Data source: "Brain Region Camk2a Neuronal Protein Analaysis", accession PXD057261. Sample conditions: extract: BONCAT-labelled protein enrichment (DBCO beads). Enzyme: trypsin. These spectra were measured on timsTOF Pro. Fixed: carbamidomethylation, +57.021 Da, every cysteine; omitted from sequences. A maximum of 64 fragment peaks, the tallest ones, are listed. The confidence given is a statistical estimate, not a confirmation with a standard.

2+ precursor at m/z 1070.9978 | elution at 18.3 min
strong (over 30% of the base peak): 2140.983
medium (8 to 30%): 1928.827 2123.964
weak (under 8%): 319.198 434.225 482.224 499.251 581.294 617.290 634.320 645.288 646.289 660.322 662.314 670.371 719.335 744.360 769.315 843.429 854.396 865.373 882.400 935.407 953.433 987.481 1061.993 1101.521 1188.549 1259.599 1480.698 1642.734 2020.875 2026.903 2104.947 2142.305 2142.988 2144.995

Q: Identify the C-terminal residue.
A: K (lysine).

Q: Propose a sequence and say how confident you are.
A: IVDNGYGYASNGSVYFDTAK
How sure: secure

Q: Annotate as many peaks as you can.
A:
319.20 y3
434.23 y4
482.22 b5-NH3
499.25 b5
581.29 y5
634.32 a6
645.29 b6-NH3
662.31 b6
719.34 b7
744.36 y6
843.43 y7
865.37 b8-NH3
882.40 b8
953.43 b9
987.48 y9
1061.99 parent-H2O 2+
1101.52 y10
1188.55 y11
1259.60 y12
1642.73 y15
1928.83 y18
2140.98 parent

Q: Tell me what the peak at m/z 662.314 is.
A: That's b6 at m/z 662.314, in other words the first 6 residues (IVDNGY), charge 1+.